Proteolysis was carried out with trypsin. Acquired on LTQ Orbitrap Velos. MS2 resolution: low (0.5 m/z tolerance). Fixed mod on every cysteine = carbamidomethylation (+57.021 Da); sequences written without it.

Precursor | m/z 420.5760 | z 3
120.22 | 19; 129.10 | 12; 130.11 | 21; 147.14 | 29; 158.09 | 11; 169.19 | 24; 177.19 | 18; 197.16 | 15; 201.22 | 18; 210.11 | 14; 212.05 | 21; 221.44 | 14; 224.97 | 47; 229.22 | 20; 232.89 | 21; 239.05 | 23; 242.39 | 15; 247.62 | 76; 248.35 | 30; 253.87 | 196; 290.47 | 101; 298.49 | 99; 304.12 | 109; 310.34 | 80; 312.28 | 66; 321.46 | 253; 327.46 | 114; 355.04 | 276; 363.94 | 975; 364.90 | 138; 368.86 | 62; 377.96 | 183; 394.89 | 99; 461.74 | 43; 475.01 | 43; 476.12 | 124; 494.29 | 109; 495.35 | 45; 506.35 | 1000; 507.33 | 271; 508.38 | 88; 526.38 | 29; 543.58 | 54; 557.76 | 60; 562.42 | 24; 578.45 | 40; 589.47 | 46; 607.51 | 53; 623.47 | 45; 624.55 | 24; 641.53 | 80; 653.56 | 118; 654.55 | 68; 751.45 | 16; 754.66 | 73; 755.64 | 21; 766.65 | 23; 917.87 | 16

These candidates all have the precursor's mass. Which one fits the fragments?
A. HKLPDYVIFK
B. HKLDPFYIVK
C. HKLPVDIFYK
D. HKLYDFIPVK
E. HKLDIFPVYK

E
Ion matches (b and y): 8 for A, 6 for B, 6 for C, 4 for D and 15 for E.

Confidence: 99%
Fragment matches: {"imm F": 120.22, "y1": 147.14, "y4++": 253.87, "b5++": 304.12, "y2": 310.34, "y5++": 327.46, "b6++": 377.96, "b8++": 476.12, "b4": 494.29, "b4 iso1": 495.35, "y4": 506.35, "y4 iso1": 507.33, "b5-H2O": 589.47, "b5": 607.51, "y5": 653.56, "b6": 754.66, "b6 iso1": 755.64, "y6": 766.65}